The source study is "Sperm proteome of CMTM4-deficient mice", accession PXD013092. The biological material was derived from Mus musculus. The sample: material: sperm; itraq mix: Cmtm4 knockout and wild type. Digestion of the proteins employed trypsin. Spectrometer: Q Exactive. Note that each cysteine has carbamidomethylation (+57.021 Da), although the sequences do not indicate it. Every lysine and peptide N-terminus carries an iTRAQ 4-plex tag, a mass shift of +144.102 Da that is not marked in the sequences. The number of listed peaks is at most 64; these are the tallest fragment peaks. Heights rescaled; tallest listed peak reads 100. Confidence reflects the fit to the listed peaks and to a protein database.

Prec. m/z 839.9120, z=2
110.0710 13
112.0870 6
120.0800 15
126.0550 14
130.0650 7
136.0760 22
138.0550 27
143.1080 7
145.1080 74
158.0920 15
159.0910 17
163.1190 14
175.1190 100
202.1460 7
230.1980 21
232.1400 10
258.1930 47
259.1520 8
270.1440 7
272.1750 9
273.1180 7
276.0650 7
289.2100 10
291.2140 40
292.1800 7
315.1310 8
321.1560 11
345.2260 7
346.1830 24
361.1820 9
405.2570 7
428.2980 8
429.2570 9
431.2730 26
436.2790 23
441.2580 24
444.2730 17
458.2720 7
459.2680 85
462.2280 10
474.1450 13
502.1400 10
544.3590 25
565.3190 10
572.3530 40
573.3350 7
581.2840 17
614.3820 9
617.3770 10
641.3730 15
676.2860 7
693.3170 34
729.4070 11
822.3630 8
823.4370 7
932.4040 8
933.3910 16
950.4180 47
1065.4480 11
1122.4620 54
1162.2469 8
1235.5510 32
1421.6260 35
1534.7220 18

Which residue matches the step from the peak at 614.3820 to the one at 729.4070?
Observed difference: 115.0250. Matching residue: aspartate (D). Residue mass: 115.0269.

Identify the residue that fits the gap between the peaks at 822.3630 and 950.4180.
The interval measures 128.0550 and matches glutamine (Q), residue mass 128.0586.

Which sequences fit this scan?
- LWLGDQEGSSTADR (firm, 99%)

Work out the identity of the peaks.
112.09: imm(R-NH3), 145.11: whole tag, 158.09: y(1)-NH3, 159.09: imm(W), 175.12: y(1), 230.20: a(1), 258.19: b(1), 273.12: y(2)-NH3, 315.13: internal QEG, 361.18: y(3), 444.27: b(2), 462.23: y(4), 614.38: b(4), 676.29: y(7)-NH3, 693.32: y(7), 729.41: b(5), 822.36: y(8), 932.40: y(9)-H2O, 933.39: y(9)-NH3, 950.42: y(9), 1065.45: y(10), 1122.46: y(11), 1235.55: y(12), 1421.63: y(13)

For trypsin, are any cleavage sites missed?
There are none.